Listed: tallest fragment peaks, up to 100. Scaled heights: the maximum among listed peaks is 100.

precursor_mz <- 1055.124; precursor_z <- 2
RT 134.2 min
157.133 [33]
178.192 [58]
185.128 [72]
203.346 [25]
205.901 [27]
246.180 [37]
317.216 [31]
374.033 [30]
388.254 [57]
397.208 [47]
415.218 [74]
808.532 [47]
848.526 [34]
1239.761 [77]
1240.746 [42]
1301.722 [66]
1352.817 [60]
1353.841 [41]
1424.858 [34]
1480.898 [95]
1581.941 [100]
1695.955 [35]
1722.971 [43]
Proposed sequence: ALETLTGALFQRPPLIAAVK (0.99)
PTMs: none; Chemical formula: C98H165N25O26; Share of listed intensity explained: 68%; Bonds covered: 10 of 19; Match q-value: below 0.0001; From protein: H/ACA ribonucleoprotein complex subunit DKC1 (DKC1, O60832); Protein positions: 172-191; Stretches of unproven order: A1-L2, E3-T4, G7-A8, F10-R12, P13-I16, V19-K20
Interpreted peaks: 157.133 [a2], 185.128 [b2], 246.180 [y2], 317.216 [y3], 388.254 [y4], 397.208 [b4-H2O], 415.218 [b4], 808.532 [y8], 1239.761 [y11], 1301.722 [b12], 1352.817 [y12], 1480.898 [y14], 1581.941 [y15]

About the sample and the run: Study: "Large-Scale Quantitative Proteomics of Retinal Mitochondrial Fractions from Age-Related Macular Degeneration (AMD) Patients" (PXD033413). In terms of species, the sample is from Homo sapiens. Peptides were produced with trypsin as the protease. Acquisition instrument: Orbitrap Fusion Lumos.